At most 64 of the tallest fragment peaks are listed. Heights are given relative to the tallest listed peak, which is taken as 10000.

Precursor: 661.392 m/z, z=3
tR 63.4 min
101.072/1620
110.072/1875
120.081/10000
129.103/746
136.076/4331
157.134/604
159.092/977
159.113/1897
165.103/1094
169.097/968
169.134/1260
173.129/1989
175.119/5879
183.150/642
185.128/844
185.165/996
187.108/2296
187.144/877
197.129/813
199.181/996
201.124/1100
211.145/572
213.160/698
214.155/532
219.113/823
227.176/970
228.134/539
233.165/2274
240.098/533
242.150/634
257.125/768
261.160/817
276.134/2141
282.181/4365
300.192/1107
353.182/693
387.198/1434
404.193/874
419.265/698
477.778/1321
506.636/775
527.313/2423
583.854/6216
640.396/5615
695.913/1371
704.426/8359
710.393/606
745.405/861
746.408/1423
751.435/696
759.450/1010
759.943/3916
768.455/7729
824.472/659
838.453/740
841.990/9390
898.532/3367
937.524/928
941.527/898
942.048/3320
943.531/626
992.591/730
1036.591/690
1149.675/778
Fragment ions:
101.072	imm Q
120.081	imm F
157.134	internal AL-28
159.113	a2
169.097	b2-18
173.129	internal SL-28
175.119	y1
185.128	internal AL
185.165	internal LV-28
187.108	b2
199.181	internal IL-28
201.124	internal SL
213.160	internal LV
214.155	internal QI-28
227.176	internal IL
228.134	internal VQ
233.165	internal LF-28
242.150	internal QI
257.125	internal QQ
261.160	internal LF
276.134	internal FQ
282.181	b3-18
300.192	b3
387.198	y3
404.193	internal FQQ
477.778	y8^2+
527.313	y9^2+
583.854	y10^2+
640.396	y11^2+
695.913	y12-17^2+
704.426	y12^2+
710.393	y6-17
759.450	y13-18^2+
759.943	y13-17^2+
768.455	y13^2+
838.453	y7-17
841.990	y14^2+
898.532	y15^2+
937.524	y8-17
942.048	y16^2+
1036.591	y9-17
1149.675	y10-17
Possible peptides:
* VSLFQQILVVQALRPDR, confident
Elemental formula: C90H152N26O24
Calculated mass: 1981.1473 Da
Share of listed intensity explained: 82%
Bond coverage: 11 of 16
Source protein: Cytoplasmic dynein 2 heavy chain 1 (DYNC2H1, Q8NCM8)

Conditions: Species: Homo sapiens. The sample: strain: HEK293; material: cells; method: SILAC labelling; fraction: 14. Peptides were generated by digestion with trypsin. The peptide ions were fragmented by HCD.